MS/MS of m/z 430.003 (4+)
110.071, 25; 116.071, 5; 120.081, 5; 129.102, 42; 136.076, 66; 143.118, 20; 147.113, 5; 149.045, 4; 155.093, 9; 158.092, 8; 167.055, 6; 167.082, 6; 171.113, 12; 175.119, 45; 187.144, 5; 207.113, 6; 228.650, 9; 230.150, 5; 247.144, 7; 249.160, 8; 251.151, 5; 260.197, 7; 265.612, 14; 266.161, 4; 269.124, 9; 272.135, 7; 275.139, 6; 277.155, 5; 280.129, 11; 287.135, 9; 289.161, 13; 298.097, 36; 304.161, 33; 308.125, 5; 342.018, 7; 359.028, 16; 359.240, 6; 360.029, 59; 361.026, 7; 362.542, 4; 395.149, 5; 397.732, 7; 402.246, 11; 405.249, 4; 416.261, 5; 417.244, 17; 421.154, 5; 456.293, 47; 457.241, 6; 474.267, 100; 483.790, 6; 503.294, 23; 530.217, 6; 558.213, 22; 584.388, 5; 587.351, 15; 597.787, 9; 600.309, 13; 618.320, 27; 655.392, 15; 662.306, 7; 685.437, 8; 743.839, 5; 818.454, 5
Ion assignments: 175.119 y1, 304.161 y2, 417.244 y3, 474.267 y4, 587.351 y5, 405.249 b3, 655.392 b5, 158.092 y1-17, 287.135 y2-17, 457.241 y4-17, 275.139 b2-17, 110.071 immonium H, 136.076 immonium Y
Putative peptide: KYIIHKYPSLGLER, 0.99
Formula: C81H129N21O20; Protein's organism: Mus musculus; Observed mass: 1715.983 Da; Residues the ladder does not order: K1-I3, I4-H5, K6-S9

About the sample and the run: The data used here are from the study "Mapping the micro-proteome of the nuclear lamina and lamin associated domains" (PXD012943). Sample origin: Mus musculus. Proteins were cut into peptides with trypsin. Instrument: LTQ Orbitrap; fragmentation: HCD.